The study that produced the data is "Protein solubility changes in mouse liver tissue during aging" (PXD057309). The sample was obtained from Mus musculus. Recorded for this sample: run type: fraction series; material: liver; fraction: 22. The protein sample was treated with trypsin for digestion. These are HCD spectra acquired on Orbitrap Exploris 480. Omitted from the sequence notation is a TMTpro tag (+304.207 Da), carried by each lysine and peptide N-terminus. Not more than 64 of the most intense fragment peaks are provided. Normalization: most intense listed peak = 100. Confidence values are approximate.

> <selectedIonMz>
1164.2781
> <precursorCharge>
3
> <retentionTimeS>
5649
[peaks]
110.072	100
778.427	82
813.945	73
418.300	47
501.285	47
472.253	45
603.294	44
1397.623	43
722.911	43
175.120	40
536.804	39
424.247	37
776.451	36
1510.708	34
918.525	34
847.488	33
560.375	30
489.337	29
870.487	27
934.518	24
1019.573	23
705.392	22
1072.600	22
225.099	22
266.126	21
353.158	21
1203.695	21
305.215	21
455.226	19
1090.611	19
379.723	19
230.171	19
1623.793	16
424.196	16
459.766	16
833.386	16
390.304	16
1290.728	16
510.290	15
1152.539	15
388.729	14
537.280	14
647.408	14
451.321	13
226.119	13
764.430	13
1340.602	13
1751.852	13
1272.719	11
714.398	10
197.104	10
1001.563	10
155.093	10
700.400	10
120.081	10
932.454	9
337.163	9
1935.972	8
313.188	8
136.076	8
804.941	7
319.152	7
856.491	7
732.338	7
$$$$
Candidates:
- LAASEAATAISHQAIQILGGMGYVTEMPAER | high, 99%
Elemental formula: C145[13C]7H249N39[15N]2O48S2; Calculated mass: 3489.7921 Da; Bonds covered: 26 of 30; Taxon: Mus musculus; Neutral mass: 3489.812 Da; Stretches of unproven order: G20-M21, G22-Y23, P28-E30
Peak assignments:
imm(H): 110.07
imm(Y): 136.08
y1: 175.12
SH-28 internal: 197.10
SH internal: 225.10
HQ internal: 266.13
intact tag: 305.22
QAI internal: 313.19
HQA internal: 337.16
SHQ internal: 353.16
a1: 390.30
b1: 418.30
SHQA internal: 424.20
y4-17: 455.23
y4: 472.25
b2: 489.34
b3: 560.38
y5: 603.29
b4: 647.41
b12-18^2: 705.39
b12^2: 714.40
y6: 732.34
b5: 776.45
b13^2: 778.43
b14-18^2: 804.94
b14^2: 813.95
y7: 833.39
b6: 847.49
b15^2: 870.49
b7: 918.53
y8: 932.45
b16^2: 934.52
b8-18: 1001.56
b8: 1019.57
b9-18: 1072.60
b9: 1090.61
y10: 1152.54
b10: 1203.70
b11-18: 1272.72
b11: 1290.73
y12: 1340.60
y13: 1397.62
y14: 1510.71
y15: 1623.79
y16: 1751.85
y18: 1935.97